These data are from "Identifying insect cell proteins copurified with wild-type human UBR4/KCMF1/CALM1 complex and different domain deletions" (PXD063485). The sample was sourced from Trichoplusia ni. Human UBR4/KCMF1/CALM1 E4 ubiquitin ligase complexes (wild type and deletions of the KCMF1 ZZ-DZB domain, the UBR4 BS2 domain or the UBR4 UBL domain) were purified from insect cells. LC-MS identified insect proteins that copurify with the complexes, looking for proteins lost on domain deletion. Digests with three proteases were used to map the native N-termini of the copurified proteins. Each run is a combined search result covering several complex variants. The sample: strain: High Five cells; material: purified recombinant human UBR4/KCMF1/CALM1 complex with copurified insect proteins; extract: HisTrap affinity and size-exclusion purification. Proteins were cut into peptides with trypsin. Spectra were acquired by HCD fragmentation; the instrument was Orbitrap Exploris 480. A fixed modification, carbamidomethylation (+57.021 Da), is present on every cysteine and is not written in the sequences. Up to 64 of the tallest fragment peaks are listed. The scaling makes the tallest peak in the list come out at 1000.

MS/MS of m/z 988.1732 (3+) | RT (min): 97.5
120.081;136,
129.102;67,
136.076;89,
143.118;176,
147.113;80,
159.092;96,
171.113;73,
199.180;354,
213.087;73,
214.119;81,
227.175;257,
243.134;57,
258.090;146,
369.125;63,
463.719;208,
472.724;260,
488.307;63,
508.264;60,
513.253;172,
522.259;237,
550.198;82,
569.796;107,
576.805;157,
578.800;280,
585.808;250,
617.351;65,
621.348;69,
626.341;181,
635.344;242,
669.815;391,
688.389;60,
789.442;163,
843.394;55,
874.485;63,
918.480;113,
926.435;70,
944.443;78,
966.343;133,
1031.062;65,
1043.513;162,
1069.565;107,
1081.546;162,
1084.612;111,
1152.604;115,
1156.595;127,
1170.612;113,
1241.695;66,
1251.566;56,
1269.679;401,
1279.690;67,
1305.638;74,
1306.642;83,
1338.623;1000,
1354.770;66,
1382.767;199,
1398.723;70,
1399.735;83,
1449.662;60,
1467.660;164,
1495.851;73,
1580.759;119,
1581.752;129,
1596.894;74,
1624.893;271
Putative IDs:
- ILPQTRSSADTVILEPCYETAEDILK (prob. 99%)
Modifications: only the fixed ones
Elemental formula: C129H212N32O45S
Calculated mass: 2961.5005 Da
Matched intensity: 64%
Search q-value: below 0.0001
Protein: Uncharacterized protein LOC113494676 isoform X1 (LOC113494676, A0A7E5VKP1)
Protein positions: 135-160
Observed mass: 2961.498 Da
Annotated peaks: y(11) at 1338.623; b(12) at 1269.679; y(11)++ at 669.815; a(2) at 199.180; b(15) at 1624.893; b(2) at 227.175; b(11)++ at 585.808; b(12)++ at 635.344; b(13) at 1382.767; b(12)-H2O++ at 626.341; y(12) at 1467.660; y(7) at 789.442; y(9) at 1081.546; b(11)-H2O++ at 576.805; internal PC at 258.090; y(13) isotope at 1581.752; y(13) at 1580.759; b(11)-H2O at 1152.604; y(8) at 918.480; b(11) at 1170.612; b(10) at 1069.565; immonium Y at 136.076; internal EPCY at 550.198; y(1) at 147.113; a(15) at 1596.894; b(14) at 1495.851; y(1)-H2O at 129.102; a(13) at 1354.770; a(12) at 1241.695; y(5) at 617.351; y(4) at 488.307; y(6) at 688.389; y(12)-H2O at 1449.662; internal LE at 243.134